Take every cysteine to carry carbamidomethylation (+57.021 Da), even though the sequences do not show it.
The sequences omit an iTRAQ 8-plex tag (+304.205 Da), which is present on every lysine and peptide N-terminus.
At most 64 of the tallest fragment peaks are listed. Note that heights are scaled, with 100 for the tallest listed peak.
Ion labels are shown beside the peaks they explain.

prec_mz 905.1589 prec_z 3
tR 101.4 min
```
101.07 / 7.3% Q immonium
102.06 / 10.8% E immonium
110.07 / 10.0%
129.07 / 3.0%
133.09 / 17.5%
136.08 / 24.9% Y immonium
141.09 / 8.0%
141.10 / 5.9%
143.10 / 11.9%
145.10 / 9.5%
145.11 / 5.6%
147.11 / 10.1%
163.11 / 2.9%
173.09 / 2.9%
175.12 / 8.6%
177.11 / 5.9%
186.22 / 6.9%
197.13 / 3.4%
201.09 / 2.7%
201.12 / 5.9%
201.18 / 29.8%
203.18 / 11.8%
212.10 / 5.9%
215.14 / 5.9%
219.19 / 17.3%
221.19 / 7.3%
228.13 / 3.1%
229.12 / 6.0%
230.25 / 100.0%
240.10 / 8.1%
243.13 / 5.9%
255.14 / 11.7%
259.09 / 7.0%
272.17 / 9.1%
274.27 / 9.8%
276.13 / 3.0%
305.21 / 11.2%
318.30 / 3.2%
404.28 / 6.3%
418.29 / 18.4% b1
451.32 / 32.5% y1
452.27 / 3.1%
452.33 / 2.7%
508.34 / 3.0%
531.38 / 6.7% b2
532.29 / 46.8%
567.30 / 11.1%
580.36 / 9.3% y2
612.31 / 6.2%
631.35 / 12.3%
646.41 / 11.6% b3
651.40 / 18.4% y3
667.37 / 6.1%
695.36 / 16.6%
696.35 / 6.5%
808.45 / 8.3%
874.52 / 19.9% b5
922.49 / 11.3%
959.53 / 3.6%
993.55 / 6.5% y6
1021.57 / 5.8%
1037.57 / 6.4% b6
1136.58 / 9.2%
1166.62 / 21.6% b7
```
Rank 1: LLDLDYELAEQLDNIAEK (confident, 99%)
Monoisotopic mass: 2712.4683 Da
Precursor error: -4.9 ppm
Backbone bonds with an ion: 10 of 17
From protein: Collagen alpha-3(VI) chain (COL6A3, P12111)
Protein positions: 2010-2027
Species: Homo sapiens
Termini: one end was not made by the enzyme
Stretches of unproven order: L4-D5, L8-L12, D13-I15

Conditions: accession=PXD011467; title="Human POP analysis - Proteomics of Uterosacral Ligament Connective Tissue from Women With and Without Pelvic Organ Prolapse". Source organism: Homo sapiens. Conditions of this sample: material: uterosacral ligament connective tissue. The peptides result from digestion with trypsin. Mass spectrometer used: Q Exactive.